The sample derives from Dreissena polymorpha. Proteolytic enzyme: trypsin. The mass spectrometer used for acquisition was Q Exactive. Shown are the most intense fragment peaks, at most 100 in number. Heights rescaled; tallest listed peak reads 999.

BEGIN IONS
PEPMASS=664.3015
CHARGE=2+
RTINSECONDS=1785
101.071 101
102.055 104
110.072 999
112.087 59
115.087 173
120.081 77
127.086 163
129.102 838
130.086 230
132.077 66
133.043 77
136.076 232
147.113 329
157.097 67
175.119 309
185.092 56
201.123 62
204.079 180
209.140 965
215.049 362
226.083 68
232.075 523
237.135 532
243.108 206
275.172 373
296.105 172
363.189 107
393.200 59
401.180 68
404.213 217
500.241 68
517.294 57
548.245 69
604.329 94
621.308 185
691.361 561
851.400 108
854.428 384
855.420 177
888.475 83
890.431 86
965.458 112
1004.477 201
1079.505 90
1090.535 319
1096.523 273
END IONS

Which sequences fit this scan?
AC[+57.0215]NQYSSLEGAK
Assignment confidence: confident, 99%

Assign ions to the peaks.
101.07: Q immonium, 102.06: E immonium, 129.10: y1-H2O, 130.09: y1-NH3, 133.04: C(cam) immonium, 136.08: Y immonium, 147.11: y1, 201.12: y2-NH3, 204.08: a2, 232.08: b2, 275.17: y3, 404.21: y4, 517.29: y5, 604.33: y6, 691.36: y7, 854.43: y8, 965.46: y9-NH3, 1079.51: y10-NH3, 1096.52: y10
Another precursor seems to contribute: HVSDGLNQLSEK [z=2] - 237.14: b2, 363.19: y3, 851.40: b8, 888.48: y8, 1090.54: y10